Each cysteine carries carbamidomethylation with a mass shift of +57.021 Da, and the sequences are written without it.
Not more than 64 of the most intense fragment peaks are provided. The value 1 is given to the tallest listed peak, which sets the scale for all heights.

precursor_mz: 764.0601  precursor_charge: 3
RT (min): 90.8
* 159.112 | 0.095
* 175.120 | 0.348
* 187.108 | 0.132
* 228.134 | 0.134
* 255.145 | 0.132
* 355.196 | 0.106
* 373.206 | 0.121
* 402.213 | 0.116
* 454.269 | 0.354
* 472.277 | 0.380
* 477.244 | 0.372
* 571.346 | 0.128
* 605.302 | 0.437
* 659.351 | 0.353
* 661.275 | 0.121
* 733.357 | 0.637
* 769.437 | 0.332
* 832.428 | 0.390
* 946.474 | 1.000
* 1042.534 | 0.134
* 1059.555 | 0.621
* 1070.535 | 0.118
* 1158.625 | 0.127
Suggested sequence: VSATLVSGSDSQVLNVQQSTNR
Match confidence: confident
Calculated monoisotopic mass: 2289.1561 Da; Mass error: +1.0 ppm; Intensity explained: 81%; Measured neutral mass: 2289.158 Da; Residues whose order the peaks leave open: V1-S2, A3-L5, S7-Q12, S19-N21
Annotation: a2 159.11, y1 175.12, b2 187.11, int(QV) 228.13, int(SATL) 373.21, b5-H2O 454.27, b5 472.28, y4 477.24, b6 571.35, y5 605.30, y6 733.36, y7 832.43, y8 946.47, y9-NH3 1042.53, y9 1059.56, y10 1158.63

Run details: Digest: trypsin. The instrument in this experiment was Q Exactive Plus.